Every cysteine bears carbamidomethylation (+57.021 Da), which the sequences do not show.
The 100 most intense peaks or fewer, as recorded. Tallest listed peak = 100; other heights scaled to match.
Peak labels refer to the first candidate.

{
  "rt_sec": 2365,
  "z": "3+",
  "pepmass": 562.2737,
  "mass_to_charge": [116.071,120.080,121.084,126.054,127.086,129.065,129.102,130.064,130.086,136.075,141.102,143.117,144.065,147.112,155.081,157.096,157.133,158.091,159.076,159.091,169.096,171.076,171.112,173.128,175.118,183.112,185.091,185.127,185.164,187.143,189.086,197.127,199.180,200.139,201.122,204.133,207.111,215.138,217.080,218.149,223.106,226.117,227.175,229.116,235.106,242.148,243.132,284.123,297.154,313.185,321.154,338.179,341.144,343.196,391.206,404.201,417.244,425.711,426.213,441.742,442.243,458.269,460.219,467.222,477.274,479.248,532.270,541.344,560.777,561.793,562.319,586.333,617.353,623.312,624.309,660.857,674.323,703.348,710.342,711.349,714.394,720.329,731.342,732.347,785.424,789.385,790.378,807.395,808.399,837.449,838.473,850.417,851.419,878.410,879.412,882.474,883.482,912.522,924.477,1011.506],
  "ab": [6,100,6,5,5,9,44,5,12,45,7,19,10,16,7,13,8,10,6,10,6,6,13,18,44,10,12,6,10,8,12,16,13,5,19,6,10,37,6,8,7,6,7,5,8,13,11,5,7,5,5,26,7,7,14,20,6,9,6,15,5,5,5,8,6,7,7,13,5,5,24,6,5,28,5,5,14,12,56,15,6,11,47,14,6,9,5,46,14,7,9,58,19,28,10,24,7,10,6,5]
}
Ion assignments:
120.080,imm. F
850.417,a8+
710.342,y6+
731.342,b7+
807.395,y7+
136.075,imm. Y
175.118,y1+
129.102,internal GV-CO
623.312,y5+
878.410,b8+
338.179,y2+
404.201,y7++
851.419,a8+ isotope
201.122,internal VE-CO
711.349,y6+ isotope
391.206,b3+
674.323,b6+
732.347,b7+ isotope
808.399,y7+ isotope
157.096,internal GV
703.348,a7+
185.091,internal PS
879.412,b8+ isotope
207.111,a2+
158.091,y1-NH3+
789.385,y7-H2O+
467.222,y3+
235.106,b2+
155.081,internal PG
341.144,internal PGEG
121.084,imm. F isotope
229.116,internal VE
321.154,y2-NH3+
127.086,internal PG-CO
284.123,internal PGE
ID: SFRPGEGFPSGVEYR
Confidence: 99%
Molecular formula: C76H109N21O23 | Calculated mass: 1683.8005 Da | Precursor mass error: -0.7 ppm | Backbone bonds with an ion: 10 of 14 | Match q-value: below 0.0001 | Observed mass: 1683.799 Da | Residues whose order the peaks leave open: S1-F2, P4-E6, G11-V12

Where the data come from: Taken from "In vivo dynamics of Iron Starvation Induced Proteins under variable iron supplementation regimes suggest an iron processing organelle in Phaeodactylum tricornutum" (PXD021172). Sampled organism(s): Phaeodactylum tricornutum. The sample: material: cells. Digestion of the proteins employed trypsin. The mass spectrometer was Q Exactive Plus.